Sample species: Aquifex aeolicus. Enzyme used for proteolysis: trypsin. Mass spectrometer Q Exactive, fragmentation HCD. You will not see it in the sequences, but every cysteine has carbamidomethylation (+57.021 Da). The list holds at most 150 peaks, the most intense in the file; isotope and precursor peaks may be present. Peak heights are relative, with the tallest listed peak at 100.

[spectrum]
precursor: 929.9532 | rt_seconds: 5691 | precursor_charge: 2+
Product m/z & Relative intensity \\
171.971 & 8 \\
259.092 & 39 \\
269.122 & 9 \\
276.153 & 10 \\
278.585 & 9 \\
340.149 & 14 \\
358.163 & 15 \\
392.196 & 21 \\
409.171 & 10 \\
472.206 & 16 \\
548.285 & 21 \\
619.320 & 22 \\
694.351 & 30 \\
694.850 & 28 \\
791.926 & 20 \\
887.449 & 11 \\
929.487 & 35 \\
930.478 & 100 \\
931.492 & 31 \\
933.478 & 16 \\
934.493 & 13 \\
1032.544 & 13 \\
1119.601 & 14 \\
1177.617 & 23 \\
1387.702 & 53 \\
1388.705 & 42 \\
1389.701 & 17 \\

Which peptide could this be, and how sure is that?
#1 EEVNPNGSVSNIAGVMNK [0.99]

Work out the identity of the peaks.
259.09 is b2+, 269.12 is internal-PNG, 340.15 is b3-H2O+, 358.16 is b3+, 392.20 is y3+, 472.21 is b4+, 548.29 is y5+, 619.32 is y6+, 694.35 is y14++, 694.85 is y14++ 13C, 933.48 is y9+, 1032.54 is y10+, 1119.60 is y11+, 1387.70 is y14+, 1388.71 is y14+ 13C, 1389.70 is y14+ 13C2

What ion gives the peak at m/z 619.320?
Assignment for m/z 619.320: y6+, i.e. the last 6 residues (AGVMNK), charge 1+.

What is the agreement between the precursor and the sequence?
The deviation from the calculated m/z of 929.9518 is +1.5 ppm.

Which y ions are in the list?
y3, y5, y6, y9, y10, y11 and y14.

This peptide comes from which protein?
Phosphoribosylformylglycinamidine synthase subunit PurQ (purQ, O67190), residues 176 to 193.